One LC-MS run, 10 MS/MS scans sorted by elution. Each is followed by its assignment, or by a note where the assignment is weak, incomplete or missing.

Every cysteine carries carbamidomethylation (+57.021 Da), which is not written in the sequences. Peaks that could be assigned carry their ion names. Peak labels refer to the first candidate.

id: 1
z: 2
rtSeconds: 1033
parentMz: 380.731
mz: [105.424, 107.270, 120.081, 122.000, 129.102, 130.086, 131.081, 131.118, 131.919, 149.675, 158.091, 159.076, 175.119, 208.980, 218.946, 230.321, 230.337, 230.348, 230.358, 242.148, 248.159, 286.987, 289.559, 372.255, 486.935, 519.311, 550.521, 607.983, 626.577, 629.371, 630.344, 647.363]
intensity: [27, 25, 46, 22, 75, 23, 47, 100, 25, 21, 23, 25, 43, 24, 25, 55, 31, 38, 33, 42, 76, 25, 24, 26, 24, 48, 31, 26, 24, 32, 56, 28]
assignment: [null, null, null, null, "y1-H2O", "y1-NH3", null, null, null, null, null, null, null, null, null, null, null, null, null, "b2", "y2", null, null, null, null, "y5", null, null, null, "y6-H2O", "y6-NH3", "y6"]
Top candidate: LQASLTK, probability 45%; alternatively other, probability 55%

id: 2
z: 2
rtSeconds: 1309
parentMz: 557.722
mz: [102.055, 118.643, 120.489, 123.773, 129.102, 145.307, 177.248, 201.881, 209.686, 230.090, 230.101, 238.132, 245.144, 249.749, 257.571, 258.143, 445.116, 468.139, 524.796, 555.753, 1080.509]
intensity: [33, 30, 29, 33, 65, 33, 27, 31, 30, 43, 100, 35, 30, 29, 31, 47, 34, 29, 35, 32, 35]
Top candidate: unidentified

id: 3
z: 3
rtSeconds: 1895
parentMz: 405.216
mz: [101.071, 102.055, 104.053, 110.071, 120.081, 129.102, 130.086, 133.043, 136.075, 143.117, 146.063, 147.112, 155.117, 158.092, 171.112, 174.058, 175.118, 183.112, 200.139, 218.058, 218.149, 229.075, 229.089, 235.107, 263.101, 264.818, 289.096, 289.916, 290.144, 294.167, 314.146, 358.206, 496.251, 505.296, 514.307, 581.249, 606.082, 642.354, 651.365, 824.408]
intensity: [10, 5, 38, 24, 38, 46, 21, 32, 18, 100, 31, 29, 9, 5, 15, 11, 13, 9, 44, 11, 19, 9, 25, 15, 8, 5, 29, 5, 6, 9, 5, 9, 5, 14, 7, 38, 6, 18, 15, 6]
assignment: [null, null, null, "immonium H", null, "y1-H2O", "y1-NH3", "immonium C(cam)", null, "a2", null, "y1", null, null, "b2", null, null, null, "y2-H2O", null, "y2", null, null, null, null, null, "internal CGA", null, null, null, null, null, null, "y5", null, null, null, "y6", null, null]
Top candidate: GLCGAIHSSIAK, probability 90%

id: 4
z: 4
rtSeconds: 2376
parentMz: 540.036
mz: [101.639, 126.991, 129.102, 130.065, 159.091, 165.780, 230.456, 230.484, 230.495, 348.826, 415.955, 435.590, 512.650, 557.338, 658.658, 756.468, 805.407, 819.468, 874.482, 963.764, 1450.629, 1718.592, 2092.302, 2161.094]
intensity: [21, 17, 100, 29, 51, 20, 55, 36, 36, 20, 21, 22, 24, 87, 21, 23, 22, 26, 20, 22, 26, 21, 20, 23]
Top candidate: no reliable match

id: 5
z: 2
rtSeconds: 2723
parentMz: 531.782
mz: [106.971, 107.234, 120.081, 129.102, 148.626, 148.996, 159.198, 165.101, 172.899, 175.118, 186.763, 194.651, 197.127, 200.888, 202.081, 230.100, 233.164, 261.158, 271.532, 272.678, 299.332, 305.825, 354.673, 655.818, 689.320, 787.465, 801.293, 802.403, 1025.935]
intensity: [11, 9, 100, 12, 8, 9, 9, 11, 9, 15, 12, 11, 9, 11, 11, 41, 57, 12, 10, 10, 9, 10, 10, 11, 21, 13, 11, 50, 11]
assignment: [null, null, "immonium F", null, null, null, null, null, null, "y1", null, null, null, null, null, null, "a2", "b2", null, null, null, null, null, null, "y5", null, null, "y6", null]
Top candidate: FILEQQER, probability 60%; alternatively other, probability 40%

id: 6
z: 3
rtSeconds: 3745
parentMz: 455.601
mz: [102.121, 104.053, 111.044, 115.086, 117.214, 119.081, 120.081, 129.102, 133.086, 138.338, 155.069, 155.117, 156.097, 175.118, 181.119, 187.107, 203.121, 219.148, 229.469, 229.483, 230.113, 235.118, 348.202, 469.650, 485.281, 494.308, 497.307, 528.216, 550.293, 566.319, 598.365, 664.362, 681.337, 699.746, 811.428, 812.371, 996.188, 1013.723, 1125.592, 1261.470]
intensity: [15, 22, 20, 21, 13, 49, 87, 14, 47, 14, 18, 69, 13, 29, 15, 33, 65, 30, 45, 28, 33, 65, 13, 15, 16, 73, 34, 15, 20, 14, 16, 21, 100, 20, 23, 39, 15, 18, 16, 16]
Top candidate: none found

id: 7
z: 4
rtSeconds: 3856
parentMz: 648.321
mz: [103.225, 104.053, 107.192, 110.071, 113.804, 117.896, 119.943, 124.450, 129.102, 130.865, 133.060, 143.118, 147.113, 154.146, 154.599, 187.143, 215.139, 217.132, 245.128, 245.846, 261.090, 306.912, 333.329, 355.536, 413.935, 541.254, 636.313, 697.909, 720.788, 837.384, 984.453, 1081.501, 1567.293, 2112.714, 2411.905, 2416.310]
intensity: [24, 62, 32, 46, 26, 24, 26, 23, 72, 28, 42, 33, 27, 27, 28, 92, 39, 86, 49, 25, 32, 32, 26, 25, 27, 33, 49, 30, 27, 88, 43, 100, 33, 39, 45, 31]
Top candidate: not identified

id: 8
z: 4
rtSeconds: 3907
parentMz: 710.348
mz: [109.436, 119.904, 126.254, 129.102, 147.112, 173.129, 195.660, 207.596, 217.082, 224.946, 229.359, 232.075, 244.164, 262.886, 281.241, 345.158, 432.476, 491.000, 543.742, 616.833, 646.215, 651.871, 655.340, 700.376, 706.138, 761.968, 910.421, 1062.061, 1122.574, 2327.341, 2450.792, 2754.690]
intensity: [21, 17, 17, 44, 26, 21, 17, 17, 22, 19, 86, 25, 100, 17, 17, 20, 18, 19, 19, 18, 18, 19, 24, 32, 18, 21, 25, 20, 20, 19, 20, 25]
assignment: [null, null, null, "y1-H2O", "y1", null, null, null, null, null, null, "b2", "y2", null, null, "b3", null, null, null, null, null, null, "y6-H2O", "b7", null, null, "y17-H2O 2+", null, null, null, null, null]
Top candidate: CAIKGGLLTSEEDSGFSTSPKDNSLPK, probability 60%; alternatively other, probability 40%

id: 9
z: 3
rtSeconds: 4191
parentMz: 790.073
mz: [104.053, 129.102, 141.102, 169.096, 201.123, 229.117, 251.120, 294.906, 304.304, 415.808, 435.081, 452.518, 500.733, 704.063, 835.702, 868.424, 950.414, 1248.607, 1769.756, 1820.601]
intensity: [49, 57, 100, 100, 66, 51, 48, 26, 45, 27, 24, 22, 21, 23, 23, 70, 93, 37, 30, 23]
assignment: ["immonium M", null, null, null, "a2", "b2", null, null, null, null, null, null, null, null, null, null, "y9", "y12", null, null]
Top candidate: VEPAPAANSLGLGLKPGQSMMGSR, probability 60%; alternatively other, probability 40%

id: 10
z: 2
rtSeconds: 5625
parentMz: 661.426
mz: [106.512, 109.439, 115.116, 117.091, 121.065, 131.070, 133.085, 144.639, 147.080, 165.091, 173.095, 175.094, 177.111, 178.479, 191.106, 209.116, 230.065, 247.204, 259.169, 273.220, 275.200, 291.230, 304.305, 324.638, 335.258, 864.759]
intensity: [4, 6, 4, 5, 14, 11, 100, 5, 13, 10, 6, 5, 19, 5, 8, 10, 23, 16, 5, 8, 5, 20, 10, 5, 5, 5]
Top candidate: not identified

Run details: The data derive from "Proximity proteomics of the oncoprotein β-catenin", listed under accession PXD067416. Organism(s): Homo sapiens. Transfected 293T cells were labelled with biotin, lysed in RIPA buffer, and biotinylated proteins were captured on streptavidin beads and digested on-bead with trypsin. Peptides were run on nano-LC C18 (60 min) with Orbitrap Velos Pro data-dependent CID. Experimental condition: strain: HEK293T; material: cells, streptavidin pull-down of biotinylated proteins; treatment: biotin; dose: 500 µM biotin; time: 0.5 h biotin labelling; medium: DMEM with 10% fetal bovine serum. Protein cleavage by trypsin. The peptide ions were fragmented by HCD; the mass spectrometer was LTQ Orbitrap Velos.